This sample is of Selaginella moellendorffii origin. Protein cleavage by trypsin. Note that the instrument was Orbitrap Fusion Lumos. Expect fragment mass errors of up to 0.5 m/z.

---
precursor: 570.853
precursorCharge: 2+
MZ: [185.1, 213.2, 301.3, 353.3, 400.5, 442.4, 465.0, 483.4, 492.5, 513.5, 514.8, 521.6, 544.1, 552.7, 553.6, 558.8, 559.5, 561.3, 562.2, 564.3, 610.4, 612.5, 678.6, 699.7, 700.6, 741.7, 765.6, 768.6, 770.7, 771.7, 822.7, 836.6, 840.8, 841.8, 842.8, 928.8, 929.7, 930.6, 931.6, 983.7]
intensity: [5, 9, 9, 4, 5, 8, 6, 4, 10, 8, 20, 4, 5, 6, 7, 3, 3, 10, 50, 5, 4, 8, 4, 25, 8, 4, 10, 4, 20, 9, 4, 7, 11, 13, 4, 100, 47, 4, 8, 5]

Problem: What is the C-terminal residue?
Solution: The residue is lysine (K).

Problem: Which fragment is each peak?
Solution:
301.3,y3+ +GPK
400.5,y4+ +V
513.5,y5+ +I
612.5,y6+ +V
699.7,y7+ +S
770.7,y8+ +A
841.8,y9+ +A
928.8,y10+ +S
465.0,y10++
521.6,y11++ +I
213.2,b2+ +VI
442.4,b5+ +SAA
741.7,b8+ +SVI
840.8,b9+ +V
353.3,b4-H2O+
610.4,b7-H2O+
822.7,b9-H2O+
562.2,precursor-H2O++
700.6,y7+ M+1
771.7,y8+ M+1
842.8,y9+ M+1
929.7,y10+ M+1

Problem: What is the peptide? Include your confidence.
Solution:
#1 VISAASVIVGPK (99%)